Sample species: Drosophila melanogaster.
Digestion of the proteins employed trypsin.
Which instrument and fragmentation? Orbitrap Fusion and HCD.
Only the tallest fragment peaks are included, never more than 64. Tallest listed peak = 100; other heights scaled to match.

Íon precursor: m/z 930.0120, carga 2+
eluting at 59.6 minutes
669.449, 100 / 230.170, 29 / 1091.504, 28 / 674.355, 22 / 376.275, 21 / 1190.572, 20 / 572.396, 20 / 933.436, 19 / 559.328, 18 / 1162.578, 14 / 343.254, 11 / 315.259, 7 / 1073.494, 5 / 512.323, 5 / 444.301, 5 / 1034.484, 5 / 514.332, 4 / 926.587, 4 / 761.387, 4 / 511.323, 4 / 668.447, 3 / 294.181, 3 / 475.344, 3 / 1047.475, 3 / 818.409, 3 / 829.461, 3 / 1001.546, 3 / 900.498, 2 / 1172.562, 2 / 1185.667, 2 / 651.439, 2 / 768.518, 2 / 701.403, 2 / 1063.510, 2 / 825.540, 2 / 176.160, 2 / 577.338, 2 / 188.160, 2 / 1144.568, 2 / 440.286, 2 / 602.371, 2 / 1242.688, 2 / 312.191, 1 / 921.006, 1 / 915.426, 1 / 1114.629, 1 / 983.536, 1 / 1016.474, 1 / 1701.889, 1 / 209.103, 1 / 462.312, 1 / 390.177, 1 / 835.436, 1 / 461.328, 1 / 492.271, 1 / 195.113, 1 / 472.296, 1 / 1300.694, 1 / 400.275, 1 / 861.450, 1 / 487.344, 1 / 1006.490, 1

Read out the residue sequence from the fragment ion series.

The precursor at m/z 930.0120, charge 2+, has a neutral mass of 1858.009 Da.

y series read C-terminus first; origin at water plus a proton (19.018):
y1 376.275: +357.257 = K(+229.16)
y2 475.344: +99.069 = V
y3 572.396: +97.052 = P
y4 669.449: +97.053 = P
y5 768.518: +99.069 = V
y6 825.540: +57.022 = G
y7 926.587: +101.047 = T
y 1185.667: +259.080 = a mass that would fit M + Q
y 1300.694: +115.027 = D
Subtract the last y ion from the whole peptide (MH+): 558.32 = a gap that this step does not resolve

b series, read from the N-terminus, starting from a proton (1.007):
b1 343.254: +342.247 = L/I with the terminal +229.16
b2 444.301: +101.047 = T
b3 559.328: +115.027 = D
b4 674.355: +115.027 = D
b5 761.387: +87.032 = S
b6 818.409: +57.022 = G
b7 933.436: +115.027 = D
b8 1034.484: +101.048 = T
b9 1091.504: +57.020 = G
b10 1190.572: +99.068 = V

The match is the peptide [TMT6plex]-LTDDSGDTGVPPVK[TMT6plex]. Its calculated mass is 1858.009 Da. The steps do not tell L from I, so the letters chosen there are not shown by the ladders.

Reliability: 0.99
Explained peaks: 195.113: int(PP), 230.170: whole tag, 294.181: int(VPP), 315.259: a1, 343.254: b1, 376.275: y1, 444.301: b2, 475.344: y2, 559.328: b3, 572.396: y3, 651.439: y4-H2O, 669.449: y4, 674.355: b4, 761.387: b5, 768.518: y5, 818.409: b6, 825.540: y6, 915.426: b7-H2O, 921.006: prec-H2O 2+, 926.587: y7, 933.436: b7, 1006.490: a8, 1016.474: b8-H2O, 1034.484: b8, 1063.510: a9, 1073.494: b9-H2O, 1091.504: b9, 1162.578: a10, 1172.562: b10-H2O, 1185.667: y10, 1190.572: b10, 1300.694: y11